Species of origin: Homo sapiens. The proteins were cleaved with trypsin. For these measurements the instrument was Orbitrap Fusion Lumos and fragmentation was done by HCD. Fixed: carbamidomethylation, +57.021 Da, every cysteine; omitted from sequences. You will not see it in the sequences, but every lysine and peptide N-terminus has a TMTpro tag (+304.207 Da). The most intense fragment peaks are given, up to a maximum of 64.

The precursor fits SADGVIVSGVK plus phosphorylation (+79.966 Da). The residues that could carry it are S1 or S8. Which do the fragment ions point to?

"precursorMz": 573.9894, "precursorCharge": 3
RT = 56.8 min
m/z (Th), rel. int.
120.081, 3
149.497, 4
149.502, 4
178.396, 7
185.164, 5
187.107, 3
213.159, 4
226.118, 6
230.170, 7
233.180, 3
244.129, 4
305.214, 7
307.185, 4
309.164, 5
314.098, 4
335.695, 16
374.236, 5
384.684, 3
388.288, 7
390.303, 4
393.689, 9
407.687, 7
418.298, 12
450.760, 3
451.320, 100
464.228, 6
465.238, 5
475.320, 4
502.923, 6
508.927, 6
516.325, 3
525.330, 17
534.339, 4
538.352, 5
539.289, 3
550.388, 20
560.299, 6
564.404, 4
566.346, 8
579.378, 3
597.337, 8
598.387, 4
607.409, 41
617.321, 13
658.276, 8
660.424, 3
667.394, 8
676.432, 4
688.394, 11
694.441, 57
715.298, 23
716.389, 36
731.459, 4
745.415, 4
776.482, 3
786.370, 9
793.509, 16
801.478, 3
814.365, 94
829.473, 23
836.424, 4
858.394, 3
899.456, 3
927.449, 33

Site = S1; peptide = S[Phospho]ADGVIVSGVK. Localization to S1 is in line with y4 at 694.441, b5 at 814.365 and b6 at 927.449; localization to S8 is not.

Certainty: 99%
Ion assignments:
451.320: y1
814.365: b5
694.441: y4
607.409: y3
716.389: b5-H3PO4
927.449: b6
829.473: b6-H3PO4
715.298: b4
550.388: y2
793.509: y5
617.321: b4-H3PO4
786.370: a5
658.276: b3
305.214: whole tag
560.299: b3-H3PO4
226.118: internal-VSG-H2O
185.164: internal-VI-CO
213.159: internal-VI
676.432: y4-H2O
244.129: internal-VSG
187.107: internal-VS
776.482: y5-NH3
899.456: a6